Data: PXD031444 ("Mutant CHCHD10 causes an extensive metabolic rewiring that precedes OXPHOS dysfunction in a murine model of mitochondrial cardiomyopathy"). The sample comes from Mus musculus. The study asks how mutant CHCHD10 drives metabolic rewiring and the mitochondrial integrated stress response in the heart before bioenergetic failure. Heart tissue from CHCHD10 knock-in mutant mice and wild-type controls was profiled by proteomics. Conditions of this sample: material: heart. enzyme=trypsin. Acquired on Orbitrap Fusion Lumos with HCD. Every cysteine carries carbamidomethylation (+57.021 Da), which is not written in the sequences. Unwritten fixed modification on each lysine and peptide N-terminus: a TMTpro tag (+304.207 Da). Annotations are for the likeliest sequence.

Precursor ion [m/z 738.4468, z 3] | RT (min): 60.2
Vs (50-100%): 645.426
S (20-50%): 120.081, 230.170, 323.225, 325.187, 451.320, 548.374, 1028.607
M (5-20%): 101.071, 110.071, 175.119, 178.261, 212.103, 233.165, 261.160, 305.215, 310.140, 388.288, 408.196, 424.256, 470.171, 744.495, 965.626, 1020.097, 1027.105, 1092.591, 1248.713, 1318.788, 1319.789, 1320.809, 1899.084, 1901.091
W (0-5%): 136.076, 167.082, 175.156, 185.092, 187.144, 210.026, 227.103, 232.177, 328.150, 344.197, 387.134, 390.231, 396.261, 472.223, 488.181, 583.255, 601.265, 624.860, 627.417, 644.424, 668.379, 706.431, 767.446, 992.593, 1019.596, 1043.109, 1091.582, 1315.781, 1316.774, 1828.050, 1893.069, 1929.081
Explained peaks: 136.076 [immonium Y], 175.119 [y1], 305.215 [cleaved tag], 624.860 [y7++], 965.626 [b3], 1248.713 [y7]
ID: KIDKYLYAMR
Confidence: about even, 60%
Alternative assignments: something else - about even, 40%
Observed mass: 2212.319 Da